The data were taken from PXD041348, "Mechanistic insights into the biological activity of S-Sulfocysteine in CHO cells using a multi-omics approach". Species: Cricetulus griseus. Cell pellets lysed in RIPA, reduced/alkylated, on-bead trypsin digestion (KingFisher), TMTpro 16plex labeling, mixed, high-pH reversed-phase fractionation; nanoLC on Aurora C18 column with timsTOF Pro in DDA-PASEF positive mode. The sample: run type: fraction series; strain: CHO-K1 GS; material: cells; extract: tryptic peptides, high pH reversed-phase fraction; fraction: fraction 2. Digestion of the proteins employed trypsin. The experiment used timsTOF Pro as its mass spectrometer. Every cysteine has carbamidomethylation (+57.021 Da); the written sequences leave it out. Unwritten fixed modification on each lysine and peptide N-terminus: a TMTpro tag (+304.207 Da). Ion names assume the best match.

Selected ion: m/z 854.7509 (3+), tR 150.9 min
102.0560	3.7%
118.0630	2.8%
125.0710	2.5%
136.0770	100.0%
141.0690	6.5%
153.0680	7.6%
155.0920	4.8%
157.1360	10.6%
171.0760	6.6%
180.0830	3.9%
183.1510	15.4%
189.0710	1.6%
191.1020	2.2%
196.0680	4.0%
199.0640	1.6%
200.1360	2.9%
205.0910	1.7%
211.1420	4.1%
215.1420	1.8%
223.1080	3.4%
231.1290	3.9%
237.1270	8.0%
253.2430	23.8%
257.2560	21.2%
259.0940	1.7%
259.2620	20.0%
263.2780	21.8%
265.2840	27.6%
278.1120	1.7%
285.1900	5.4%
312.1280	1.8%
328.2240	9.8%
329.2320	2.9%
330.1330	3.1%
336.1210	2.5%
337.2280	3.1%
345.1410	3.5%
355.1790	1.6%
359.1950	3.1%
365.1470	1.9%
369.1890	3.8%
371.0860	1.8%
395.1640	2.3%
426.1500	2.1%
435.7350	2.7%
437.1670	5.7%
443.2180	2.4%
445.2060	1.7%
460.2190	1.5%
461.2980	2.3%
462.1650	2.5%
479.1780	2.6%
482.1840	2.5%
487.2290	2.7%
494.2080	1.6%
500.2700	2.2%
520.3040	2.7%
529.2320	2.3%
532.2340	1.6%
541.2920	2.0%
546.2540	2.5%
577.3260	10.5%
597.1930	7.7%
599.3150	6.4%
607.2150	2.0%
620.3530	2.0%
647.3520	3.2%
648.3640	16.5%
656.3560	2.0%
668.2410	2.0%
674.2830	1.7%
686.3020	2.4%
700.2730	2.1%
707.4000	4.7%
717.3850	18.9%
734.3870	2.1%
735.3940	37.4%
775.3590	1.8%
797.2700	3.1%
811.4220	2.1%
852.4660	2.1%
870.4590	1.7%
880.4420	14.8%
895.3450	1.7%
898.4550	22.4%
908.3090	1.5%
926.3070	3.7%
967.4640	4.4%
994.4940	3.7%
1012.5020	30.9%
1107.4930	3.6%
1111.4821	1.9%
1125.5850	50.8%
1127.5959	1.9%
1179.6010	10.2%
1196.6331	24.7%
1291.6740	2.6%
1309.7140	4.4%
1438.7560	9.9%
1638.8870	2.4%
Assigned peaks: {"102.0560": "imm E", "136.0770": "imm Y", "183.1510": "int. PI-CO", "211.1420": "int. PI", "259.0940": "int. EE", "278.1120": "int. YN", "328.2240": "y3+", "336.1210": "int. YGD", "365.1470": "int. SYN", "437.1670": "int. TYGD", "462.1650": "int. EACT", "500.2700": "y5+", "520.3040": "b3+", "577.3260": "b4+", "648.3640": "b5+", "707.4000": "a6+", "717.3850": "b6-H2O+", "735.3940": "b6+", "870.4590": "a7+", "880.4420": "b7-H2O+", "898.4550": "b7+", "994.4940": "b8-H2O+", "1012.5020": "b8+", "1125.5850": "b9+", "1179.6010": "b10-NH3+", "1196.6331": "b10+", "1309.7140": "b11+", "1438.7560": "b12+"}
Possible identities:
#1 GGTGASYNLAIEEACTYGDPIV [99%]
Calculated monoisotopic mass: 2561.2280 Da
Error: +1.1 ppm
Intensity explained: 56%
Bond coverage: 12 of 21
Organism: Cricetulus griseus
Precursor neutral mass: 2561.231 Da